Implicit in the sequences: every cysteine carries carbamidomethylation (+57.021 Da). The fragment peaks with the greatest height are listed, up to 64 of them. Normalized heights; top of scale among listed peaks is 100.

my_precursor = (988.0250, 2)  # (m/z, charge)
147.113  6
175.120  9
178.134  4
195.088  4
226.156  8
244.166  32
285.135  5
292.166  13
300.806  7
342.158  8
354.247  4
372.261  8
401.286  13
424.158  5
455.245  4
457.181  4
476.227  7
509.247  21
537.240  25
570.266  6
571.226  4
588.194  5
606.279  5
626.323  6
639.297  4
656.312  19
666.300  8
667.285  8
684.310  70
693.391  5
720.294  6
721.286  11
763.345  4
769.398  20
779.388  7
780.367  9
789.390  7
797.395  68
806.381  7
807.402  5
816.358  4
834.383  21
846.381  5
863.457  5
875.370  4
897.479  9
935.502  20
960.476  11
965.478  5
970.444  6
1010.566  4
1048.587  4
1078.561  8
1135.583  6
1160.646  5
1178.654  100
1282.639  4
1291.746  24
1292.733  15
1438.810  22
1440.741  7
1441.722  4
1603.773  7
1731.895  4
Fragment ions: 147.113 y1 | 244.166 y2 | 372.261 y3 | 693.391 y6 | 897.479 y8 | 1010.566 y9 | 1178.654 y11 | 1291.746 y12 | 1438.810 y13 | 537.240 b5 | 684.310 b6 | 797.395 b7 | 965.478 b9 | 1078.561 b10 | 1135.583 b11 | 1282.639 b12 | 1440.741 b14 | 1603.773 b15 | 1731.895 b16 | 226.156 y2-H2O | 354.247 y3-H2O | 1160.646 y11-H2O | 666.300 b6-H2O | 667.285 b6-NH3 | 779.388 b7-H2O | 780.367 b7-NH3 | 509.247 a5 | 656.312 a6 | 769.398 a7 | 195.088 int. GH | 285.135 int. HF | 292.166 int. YK | 342.158 int. GHF | 424.158 int. NDGH | 457.181 int. DGHF
Assignment: LNDGHFIPALGFGTYKPK
Confidence: 0.99
Alternative assignments: none
Mass error: -0.4 ppm
Matched intensity: 72%
Cleavages seen: 11 of 17
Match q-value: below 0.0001
Neutral mass: 1974.035 Da
Stretches of unproven order: L1-H5, P8-A9, G13-T14

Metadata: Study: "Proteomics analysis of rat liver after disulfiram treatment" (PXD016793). The sample was taken from Rattus norvegicus. Conditions of this sample: strain: Sprague-Dawley; material: liver; treatment: disulfiram; dose: 100 mg/kg body weight; medium: standard diet; time: 12 weeks. Proteins were proteolysed with trypsin. The measurements used Q Exactive as the mass spectrometer and HCD for fragmentation.